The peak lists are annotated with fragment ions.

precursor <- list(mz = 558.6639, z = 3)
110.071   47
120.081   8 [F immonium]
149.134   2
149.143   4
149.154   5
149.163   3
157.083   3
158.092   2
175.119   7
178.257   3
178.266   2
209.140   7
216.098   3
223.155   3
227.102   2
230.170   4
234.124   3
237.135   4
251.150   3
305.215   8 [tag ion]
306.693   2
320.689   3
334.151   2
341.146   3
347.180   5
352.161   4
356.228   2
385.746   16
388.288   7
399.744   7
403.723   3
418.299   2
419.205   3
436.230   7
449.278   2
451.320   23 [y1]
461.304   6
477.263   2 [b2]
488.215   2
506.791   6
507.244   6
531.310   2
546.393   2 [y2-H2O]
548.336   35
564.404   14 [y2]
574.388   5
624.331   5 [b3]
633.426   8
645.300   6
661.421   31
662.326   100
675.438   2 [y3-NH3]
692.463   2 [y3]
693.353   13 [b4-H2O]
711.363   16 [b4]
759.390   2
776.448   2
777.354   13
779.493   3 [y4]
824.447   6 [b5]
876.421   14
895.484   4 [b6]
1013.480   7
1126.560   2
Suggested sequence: (+304.21)-DGFSLASQLK(+304.21)
Reliability: 0.99
Elemental formula: C63[13C]14H126N14[15N]4O22
Theoretical neutral mass: 1672.9645 Da
Intensity explained: 20%
Backbone bonds with an ion: 8 of 9
Organism: Mus musculus

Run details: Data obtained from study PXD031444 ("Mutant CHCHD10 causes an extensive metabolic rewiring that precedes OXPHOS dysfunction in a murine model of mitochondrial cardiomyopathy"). The sample is from Mus musculus. Sample details: material: heart. Cleavage enzyme: trypsin. Instrument and fragmentation method: Orbitrap Fusion Lumos, HCD.